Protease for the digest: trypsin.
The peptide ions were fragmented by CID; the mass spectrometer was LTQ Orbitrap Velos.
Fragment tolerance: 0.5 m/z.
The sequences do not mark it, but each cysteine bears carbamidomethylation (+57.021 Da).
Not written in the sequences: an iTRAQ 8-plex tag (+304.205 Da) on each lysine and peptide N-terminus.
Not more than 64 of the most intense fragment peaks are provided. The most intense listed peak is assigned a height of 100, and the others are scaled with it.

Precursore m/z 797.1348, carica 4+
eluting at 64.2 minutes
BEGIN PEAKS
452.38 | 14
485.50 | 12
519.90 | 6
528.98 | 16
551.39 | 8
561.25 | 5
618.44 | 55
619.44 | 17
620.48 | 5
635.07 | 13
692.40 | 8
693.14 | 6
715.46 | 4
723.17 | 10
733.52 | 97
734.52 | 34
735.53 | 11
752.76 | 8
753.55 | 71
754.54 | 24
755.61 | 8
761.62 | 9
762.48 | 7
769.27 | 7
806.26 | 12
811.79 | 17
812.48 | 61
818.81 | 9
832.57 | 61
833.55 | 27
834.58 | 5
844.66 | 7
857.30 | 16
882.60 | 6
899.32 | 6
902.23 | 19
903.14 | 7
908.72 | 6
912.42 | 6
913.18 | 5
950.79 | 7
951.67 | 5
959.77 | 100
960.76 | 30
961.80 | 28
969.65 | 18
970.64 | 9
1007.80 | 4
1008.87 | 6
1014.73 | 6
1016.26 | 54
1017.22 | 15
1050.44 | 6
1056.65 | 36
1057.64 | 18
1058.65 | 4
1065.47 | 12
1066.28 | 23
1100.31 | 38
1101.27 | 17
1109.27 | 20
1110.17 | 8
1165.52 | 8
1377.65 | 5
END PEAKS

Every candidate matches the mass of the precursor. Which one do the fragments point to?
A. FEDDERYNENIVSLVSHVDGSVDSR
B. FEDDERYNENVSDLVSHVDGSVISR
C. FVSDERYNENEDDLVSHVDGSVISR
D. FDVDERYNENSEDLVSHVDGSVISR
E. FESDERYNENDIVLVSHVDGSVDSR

Result: C, FVSDERYNENEDDLVSHVDGSVISR. The b and y ion matches total 8 for A, 20 for B, 25 for C, 20 for D and 8 for E.

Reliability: secure
Ion assignments: 959.77 = b(13)^2; 733.52 = y(7); 753.55 = b(4); 832.57 = y(8); 618.44 = y(6); 1016.26 = b(14)^2; 1100.31 = b(16)-H2O^2; 1056.65 = y(10); 734.52 = y(7)+i; 833.55 = y(8)+i; 754.54 = b(4)+i; 1109.27 = b(16)^2; 902.23 = b(12)^2; 1057.64 = y(10)+i; 969.65 = y(9); 619.44 = y(6)+i; 528.98 = y(10)^2; 452.38 = b(1); 635.07 = y(12)^2; 1065.47 = b(15)^2 or y(19)-H2O^2; 485.50 = y(9)^2; 723.17 = b(9)^2; 818.81 = b(18)^3; 970.64 = y(9)+i; 692.40 = y(13)^2; 551.39 = b(2); 882.60 = b(5); 715.46 = y(7)-H2O